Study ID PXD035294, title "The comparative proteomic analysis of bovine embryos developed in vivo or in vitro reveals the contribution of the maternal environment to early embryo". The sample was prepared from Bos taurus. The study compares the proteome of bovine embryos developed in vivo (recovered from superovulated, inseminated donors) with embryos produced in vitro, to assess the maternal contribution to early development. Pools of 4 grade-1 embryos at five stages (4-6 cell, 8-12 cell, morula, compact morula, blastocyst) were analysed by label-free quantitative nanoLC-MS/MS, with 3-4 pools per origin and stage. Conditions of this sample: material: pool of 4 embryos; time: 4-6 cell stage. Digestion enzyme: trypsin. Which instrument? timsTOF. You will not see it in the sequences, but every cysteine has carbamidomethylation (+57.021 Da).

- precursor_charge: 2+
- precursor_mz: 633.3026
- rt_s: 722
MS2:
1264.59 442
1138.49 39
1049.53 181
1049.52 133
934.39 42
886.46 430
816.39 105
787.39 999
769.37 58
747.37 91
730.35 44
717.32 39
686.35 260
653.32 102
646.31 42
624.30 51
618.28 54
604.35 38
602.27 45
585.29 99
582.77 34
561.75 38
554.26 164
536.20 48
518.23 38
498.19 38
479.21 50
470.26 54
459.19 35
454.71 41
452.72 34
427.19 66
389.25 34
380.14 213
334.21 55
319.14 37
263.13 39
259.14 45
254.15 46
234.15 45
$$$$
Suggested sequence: TDYVTTDHVSK - 99%
Mass error: -2.3 ppm | Share of listed intensity explained: 57% | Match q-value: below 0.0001 | Taxon: Bos taurus | Order not shown by the fragments: H8-V9, S10-K11
Assigned peaks: y7 787.39 | y8 886.46 | y6 686.35 | b3 380.14 | y9 1049.53 | y5 585.29 | y7-H2O 769.37 | y4 470.26 | precursor-H2O++ 624.30 | b4 479.21 | y2 234.15 | internal-YV 263.13 | y10++ 582.77